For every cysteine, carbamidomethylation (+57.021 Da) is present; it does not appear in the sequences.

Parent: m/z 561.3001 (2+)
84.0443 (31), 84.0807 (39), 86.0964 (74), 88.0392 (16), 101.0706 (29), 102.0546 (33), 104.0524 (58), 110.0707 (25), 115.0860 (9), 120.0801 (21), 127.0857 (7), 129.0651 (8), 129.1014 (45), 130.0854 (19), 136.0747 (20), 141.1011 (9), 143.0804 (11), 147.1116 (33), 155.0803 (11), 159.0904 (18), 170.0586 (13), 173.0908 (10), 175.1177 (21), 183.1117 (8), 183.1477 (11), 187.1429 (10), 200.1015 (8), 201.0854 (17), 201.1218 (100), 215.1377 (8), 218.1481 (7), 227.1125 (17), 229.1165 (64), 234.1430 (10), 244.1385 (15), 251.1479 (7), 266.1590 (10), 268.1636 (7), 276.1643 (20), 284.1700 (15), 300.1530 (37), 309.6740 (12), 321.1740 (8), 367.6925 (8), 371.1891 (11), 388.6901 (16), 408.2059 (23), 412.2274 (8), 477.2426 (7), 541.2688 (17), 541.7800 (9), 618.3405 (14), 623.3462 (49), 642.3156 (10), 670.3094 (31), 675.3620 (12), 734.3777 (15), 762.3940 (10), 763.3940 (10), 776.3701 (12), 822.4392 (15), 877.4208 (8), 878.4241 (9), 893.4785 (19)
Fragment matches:
y1 147.1116
y2 284.1700
y5 623.3462
y7 822.4392
y8 893.4785
b2 229.1165
b3 300.1530
b4 371.1891
y1-H2O 129.1014
y1-NH3 130.0854
y2-H2O 266.1590
y6-NH3 734.3777
y6-NH3^2 367.6925
a1 88.0392
a2 201.1218
PELH internal 477.2426
Imm-E-H2O 84.0443
Imm-K-NH3 84.0807
Imm-L/I 86.0964
Imm-Q 101.0706
Imm-E 102.0546
Imm-H 110.0707
Hits:
  DLAAQPELHK - near certain
Chemical formula: C49H80N14O16
Monoisotopic mass: 1120.5877 Da
Precursor error: -1.8 ppm
Backbone bonds with an ion: 6 of 9
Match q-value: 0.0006
Source protein: SAC1 like phosphatidylinositide phosphatase a (SACM1L, A0A671VJ14)
Residues: 174-183

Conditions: Species of origin: Sparus aurata. Recorded for this sample: material: skin mucus; treatment: hypoxia. Enzyme used for proteolysis: trypsin. Instrument | Q Exactive.